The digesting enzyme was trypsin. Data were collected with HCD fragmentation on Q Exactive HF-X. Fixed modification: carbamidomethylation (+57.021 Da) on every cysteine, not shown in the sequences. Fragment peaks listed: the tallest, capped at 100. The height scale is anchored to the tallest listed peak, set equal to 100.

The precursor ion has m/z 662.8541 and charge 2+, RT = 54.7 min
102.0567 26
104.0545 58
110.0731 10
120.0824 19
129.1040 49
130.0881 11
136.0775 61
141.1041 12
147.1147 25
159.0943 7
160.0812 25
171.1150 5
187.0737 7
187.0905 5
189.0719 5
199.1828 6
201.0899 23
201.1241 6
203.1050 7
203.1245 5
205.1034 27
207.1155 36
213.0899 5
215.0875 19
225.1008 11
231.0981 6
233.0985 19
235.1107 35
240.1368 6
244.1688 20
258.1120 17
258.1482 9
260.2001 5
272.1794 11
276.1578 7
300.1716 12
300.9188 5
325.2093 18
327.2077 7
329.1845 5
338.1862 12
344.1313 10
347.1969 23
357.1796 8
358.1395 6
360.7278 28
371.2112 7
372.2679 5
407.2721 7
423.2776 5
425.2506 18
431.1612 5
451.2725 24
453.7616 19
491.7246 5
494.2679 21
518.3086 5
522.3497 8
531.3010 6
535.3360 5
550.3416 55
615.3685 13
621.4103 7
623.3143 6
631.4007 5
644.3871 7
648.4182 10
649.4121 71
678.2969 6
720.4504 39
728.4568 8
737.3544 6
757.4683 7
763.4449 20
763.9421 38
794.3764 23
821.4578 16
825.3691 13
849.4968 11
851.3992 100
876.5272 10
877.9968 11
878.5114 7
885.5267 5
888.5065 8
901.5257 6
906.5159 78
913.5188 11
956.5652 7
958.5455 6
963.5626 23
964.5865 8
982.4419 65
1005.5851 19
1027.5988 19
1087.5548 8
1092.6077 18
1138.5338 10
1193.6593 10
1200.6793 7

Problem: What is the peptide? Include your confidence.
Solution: MTESIDLQFIK
Probability correct: 99%
Could also be: none found

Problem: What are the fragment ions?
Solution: {"147.1147": "y1", "260.2001": "y2", "407.2721": "y3", "535.3360": "y4", "648.4182": "y5", "763.4449": "y6", "876.5272": "y7", "963.5626": "y8", "1092.6077": "y9", "1193.6593": "y10", "233.0985": "b2", "129.1040": "y1-H2O", "130.0881": "y1-NH3", "518.3086": "y4-NH3", "215.0875": "b2-H2O", "344.1313": "b3-H2O", "431.1612": "b4-H2O", "205.1034": "a2", "102.0567": "immonium E", "104.0545": "immonium M", "120.0824": "immonium F"}
Looks chimeric with: HSLIVVAEGVMGGNEFAEK/3 at m/z 663.01, with b2 225.1008, y2 276.1578, b3 338.1862, y3 347.1969, b4 451.2725, y4 494.2679, b5 550.3416, y5 623.3143, b6 649.4121, b7 720.4504, y6 737.3544, y7 794.3764, b8 849.4968, y8 851.3992, b9 906.5159, y9 982.4419, b10 1005.5851, y11 1138.5338